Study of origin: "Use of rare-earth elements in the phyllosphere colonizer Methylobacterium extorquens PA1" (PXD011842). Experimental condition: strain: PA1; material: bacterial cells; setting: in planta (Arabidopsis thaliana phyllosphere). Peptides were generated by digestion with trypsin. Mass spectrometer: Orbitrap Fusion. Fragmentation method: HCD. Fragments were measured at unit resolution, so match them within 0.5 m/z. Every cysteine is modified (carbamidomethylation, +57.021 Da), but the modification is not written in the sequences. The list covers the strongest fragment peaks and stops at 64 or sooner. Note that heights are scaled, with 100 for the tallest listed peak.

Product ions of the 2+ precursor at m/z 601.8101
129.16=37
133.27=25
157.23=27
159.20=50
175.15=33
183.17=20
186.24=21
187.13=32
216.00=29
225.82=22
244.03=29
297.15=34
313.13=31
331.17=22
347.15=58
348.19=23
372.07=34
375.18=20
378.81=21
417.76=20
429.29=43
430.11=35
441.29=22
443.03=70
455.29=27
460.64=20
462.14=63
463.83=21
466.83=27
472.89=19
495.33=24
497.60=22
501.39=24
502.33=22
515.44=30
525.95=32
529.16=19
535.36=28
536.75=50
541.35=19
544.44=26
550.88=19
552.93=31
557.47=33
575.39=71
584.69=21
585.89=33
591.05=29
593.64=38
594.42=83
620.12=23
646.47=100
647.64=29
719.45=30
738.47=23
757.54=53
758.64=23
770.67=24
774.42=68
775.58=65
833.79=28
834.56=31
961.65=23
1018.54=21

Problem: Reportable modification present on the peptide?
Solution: No.

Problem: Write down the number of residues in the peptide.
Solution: The peptide has 11 residues.

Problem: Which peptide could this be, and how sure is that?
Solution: VSNQQAIDTAR [firm, 99%]

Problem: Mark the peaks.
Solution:
646.47	y6
575.39	y5
774.42	y7
462.14	y4
347.15	y3
159.20	a2
429.29	b4
593.64	p-NH3^2
175.15	y1
557.47	b5
187.13	b2
647.64	y6 13C
157.23	y1-H2O

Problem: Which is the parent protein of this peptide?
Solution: cysteine synthase (BK022_11395, A0A1S1P688), residues 260 to 270 (other genes whose proteins hold it: 1).